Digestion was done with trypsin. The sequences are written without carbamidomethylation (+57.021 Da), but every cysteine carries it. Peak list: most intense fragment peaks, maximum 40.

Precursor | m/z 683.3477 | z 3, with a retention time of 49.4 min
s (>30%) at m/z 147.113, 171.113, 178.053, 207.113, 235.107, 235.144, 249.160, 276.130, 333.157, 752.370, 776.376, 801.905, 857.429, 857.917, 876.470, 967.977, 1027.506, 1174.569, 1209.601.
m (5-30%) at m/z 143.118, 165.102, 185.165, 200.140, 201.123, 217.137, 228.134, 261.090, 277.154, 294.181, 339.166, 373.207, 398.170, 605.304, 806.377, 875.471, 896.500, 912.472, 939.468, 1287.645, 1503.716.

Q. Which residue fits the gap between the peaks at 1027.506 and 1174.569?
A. Observed difference: 147.063. Matching residue: phenylalanine (F). Residue mass: 147.068.

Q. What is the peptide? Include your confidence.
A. IGFQVSELFDEEHLKEK
Probability: 0.99

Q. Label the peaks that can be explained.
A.
m/z 147.11: y1
m/z 912.47: y7
m/z 1027.51: y8
m/z 1174.57: y9
m/z 752.37: y12 2+
m/z 801.91: y13 2+
m/z 939.47: y15 2+
m/z 967.98: y16 2+
m/z 171.11: b2
m/z 143.12: a2
m/z 333.16: internal GFQ

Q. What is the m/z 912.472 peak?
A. m/z 912.472 is assigned as y7, that is, the last 7 residues (EEHLKEK), charge 1+.

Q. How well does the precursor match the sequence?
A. We calculate m/z 683.3494, so the error is -2.4 ppm.

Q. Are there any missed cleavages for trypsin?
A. Cleavage did not occur after K15; the total is 1.

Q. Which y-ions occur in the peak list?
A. y1, y7, y8, y9, y12, y13, y15 and y16.